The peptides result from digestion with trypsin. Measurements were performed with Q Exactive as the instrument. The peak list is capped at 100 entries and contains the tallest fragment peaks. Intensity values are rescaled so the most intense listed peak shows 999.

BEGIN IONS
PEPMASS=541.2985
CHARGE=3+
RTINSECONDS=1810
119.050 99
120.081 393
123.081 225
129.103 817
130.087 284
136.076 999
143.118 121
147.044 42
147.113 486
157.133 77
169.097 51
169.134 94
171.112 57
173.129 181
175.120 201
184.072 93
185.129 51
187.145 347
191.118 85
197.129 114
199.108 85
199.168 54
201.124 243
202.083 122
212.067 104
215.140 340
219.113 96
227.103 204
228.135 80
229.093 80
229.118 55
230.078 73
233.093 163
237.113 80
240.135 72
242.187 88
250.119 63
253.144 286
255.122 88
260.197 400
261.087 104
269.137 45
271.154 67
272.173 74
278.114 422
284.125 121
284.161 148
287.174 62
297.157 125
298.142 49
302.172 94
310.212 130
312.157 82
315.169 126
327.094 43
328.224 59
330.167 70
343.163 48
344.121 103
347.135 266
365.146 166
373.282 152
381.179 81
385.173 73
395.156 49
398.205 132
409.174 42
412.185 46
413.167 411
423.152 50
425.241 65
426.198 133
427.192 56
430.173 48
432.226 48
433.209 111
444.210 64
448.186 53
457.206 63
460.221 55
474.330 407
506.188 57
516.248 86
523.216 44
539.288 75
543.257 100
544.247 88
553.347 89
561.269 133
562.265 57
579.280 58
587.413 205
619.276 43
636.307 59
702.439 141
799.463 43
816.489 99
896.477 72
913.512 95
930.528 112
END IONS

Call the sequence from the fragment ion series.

Precursor record: m/z 541.2985 | charge 3+ | neutral mass 1620.874 Da.

y ions: C-terminus first, starting mass water plus a proton (19.018):
y1 147.113: +128.095 = K
y2 260.197: +113.084 = L/I
y3 373.282: +113.085 = L/I
y4 474.330: +101.048 = T
y5 587.413: +113.083 = L/I
y6 702.439: +115.026 = D
y7 816.489: +114.050 = N
y8 930.528: +114.039 = N
From the end of the y ladder to the whole peptide (MH+): 691.35 = an unresolved gap

b series read N-terminus first; origin at a proton (1.007):
b2 278.114: +277.107 = maybe N + Y; order not shown
b3 365.146: +87.032 = S
b5 579.280: +214.134 = maybe L/I + T; order not shown

Joining the ladders at b 579.280 and y 930.528: 113.08 = L/I

What the steps support is {277.107}S{214.134}LNNDLTLLK; they leave the rest open. Any L could be I.

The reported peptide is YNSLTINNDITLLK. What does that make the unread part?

277.107: YN, 277.106 by calculation
214.134: LT, 214.132 by calculation
The peptide's calculated mass is 1620.872 Da.

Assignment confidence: 99%
Fragment assignments: y1-H2O (129.103), y1-NH3 (130.087), imm(Y) (136.076), y1 (147.113), y3^2 (187.145), y2-H2O (242.187), a2 (250.119), y2 (260.197), b2-NH3 (261.087), b2 (278.114), internal SLT-H2O (284.161), internal NSL-H2O (297.157), internal SLT (302.172), internal LTI-H2O (310.212), internal DIT-H2O (312.157), internal NSL (315.169), internal LTI (328.224), internal DIT (330.167), internal NDI (343.163), internal NND (344.121), b3-H2O (347.135), b3 (365.146), y3 (373.282), internal NDIT (444.210), internal INND (457.206), b4-H2O (460.221), y4 (474.330), b5-H2O (561.269), b5 (579.280), y5 (587.413), y6 (702.439), y7-NH3 (799.463), y7 (816.489), y8 (930.528)